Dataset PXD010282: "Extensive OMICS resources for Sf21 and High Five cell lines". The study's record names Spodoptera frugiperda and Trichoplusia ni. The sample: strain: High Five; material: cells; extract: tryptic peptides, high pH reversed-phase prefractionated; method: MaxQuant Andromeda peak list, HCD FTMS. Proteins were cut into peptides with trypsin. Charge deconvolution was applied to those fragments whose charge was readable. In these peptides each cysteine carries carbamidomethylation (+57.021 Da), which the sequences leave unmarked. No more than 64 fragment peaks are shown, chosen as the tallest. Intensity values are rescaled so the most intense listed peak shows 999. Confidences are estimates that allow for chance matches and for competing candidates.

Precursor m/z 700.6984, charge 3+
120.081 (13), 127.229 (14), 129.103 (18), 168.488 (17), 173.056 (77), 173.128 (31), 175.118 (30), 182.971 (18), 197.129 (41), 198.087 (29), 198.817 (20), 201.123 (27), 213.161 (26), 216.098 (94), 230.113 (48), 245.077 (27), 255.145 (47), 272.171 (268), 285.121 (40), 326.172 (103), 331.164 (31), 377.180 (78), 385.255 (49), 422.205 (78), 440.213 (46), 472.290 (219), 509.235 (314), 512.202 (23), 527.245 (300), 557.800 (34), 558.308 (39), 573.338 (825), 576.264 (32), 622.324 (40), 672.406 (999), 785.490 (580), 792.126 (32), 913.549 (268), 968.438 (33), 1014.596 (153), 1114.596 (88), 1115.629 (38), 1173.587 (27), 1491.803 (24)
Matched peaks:
| m/z | ion |
|---|---|
| 175.118 | y1 |
| 272.171 | y2 |
| 385.255 | y3 |
| 472.290 | y4 |
| 573.338 | y5 |
| 672.406 | y6 |
| 785.490 | y7 |
| 913.549 | y8 |
| 1014.596 | y9 |
| 1115.629 | y10 |
| 326.172 | b3 |
| 440.213 | b4 |
| 527.245 | b5 |
| 255.145 | y2-NH3 |
| 422.205 | b4-H2O |
| 509.235 | b5-H2O |
| 622.324 | b6-H2O |
| 197.129 | a2 |
| 173.128 | internal SL-CO |
| 198.087 | internal TN-H2O |
| 201.123 | internal SL |
| 213.161 | internal IV |
| 216.098 | internal TN |
| 230.113 | internal TQ |
| 245.077 | internal DE |
| 331.164 | internal TTQ |
First choice: (pyro)-QLTNSLDETTTQIVTSIPR - 0.99
Formula: C89H150N24O34
Mass error: -0.6 ppm
Explained intensity: 88%
Backbone bonds with an ion: 13 of 18
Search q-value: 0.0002
From protein: Conserved oligomeric Golgi complex subunit 7 (LOC113492313, A0A7E5VBA7)
Position in protein: 46-64
Taxon: Trichoplusia ni
Precursor neutral mass: 2099.073 Da
Stretches of unproven order: Q1-T3, L6-T9